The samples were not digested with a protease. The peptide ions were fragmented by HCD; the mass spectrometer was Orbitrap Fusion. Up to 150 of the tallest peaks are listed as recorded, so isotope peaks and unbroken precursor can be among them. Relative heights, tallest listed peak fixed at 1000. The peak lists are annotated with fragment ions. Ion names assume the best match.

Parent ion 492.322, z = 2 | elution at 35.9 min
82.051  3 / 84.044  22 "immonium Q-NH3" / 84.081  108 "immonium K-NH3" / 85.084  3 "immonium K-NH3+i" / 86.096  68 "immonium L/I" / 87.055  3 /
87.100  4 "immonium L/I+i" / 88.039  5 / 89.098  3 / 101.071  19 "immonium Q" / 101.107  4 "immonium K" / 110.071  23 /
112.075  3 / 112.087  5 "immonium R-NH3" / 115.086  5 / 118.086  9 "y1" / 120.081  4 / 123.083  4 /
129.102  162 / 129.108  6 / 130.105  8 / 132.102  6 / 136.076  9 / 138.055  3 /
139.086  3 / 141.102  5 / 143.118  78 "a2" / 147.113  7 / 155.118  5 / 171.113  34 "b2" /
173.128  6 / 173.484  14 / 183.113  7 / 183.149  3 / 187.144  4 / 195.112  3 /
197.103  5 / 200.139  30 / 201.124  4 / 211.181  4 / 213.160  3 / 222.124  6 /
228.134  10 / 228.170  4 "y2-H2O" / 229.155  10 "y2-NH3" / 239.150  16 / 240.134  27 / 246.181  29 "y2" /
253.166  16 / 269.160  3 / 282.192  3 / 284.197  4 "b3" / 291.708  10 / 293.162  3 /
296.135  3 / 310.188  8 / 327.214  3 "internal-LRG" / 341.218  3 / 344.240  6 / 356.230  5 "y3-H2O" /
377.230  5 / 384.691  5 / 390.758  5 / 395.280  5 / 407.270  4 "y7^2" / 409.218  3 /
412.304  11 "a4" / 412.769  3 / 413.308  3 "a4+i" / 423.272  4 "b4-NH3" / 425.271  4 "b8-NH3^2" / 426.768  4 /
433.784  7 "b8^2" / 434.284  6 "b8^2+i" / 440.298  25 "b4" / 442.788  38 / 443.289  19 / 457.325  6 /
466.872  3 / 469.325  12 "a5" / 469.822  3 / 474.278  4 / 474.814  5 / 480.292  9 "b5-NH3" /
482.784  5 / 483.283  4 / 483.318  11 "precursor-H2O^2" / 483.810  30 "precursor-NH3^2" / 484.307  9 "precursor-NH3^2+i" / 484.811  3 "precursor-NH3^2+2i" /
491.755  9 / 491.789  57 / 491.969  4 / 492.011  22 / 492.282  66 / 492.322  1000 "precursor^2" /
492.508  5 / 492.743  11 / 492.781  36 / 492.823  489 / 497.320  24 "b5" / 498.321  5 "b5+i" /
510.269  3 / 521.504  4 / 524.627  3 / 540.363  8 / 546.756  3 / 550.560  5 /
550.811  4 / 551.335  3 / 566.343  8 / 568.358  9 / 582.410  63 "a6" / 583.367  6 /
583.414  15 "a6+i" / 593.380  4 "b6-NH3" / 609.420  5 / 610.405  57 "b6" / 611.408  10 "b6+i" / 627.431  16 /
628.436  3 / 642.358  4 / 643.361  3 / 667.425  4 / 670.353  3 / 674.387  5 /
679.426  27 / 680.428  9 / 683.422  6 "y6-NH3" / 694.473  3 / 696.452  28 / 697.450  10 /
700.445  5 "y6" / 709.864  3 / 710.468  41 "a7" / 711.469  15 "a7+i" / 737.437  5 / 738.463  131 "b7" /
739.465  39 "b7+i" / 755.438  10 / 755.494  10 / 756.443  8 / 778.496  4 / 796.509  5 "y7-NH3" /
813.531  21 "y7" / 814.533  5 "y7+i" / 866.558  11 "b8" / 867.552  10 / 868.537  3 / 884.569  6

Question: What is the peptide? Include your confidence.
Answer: AVLRGIQKV
Match confidence: 98%
Other possibilities: -

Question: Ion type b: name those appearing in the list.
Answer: b2, b3, b4, b5, b6, b7 and b8.